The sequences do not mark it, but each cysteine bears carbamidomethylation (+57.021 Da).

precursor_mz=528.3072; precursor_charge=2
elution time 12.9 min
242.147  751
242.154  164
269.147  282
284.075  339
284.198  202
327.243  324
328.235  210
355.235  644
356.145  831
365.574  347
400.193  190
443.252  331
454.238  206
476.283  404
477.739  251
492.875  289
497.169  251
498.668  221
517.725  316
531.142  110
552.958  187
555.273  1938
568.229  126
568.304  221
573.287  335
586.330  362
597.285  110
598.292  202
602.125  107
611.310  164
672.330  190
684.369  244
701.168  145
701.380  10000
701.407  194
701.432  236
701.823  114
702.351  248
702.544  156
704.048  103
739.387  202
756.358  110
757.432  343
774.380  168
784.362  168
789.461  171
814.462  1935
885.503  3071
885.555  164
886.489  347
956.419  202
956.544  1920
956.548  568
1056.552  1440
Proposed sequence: VAALPQ(+0.98)EAKK [55%]
Precursor neutral mass: 1054.600 Da
Labelled peaks:
242.15 → b3
328.24 → y3-H2O
355.24 → b4
356.15 → internal PQ(+0.98)E
443.25 → y8^2+
555.27 → internal PQ(+0.98)EAK
586.33 → y5-H2O
684.37 → y6-NH3
701.38 → y6
814.46 → y7
885.50 → y8
956.54 → y9

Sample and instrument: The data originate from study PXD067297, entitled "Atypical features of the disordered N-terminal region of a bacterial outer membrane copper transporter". The sample originates from Caulobacter vibrioides NA1000. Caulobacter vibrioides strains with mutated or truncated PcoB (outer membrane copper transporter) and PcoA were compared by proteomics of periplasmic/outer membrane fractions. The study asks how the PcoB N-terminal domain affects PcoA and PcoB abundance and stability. Experimental condition: strain: NA1000; medium: PYE. The digestion used trypsin. Which instrument? timsTOF Pro.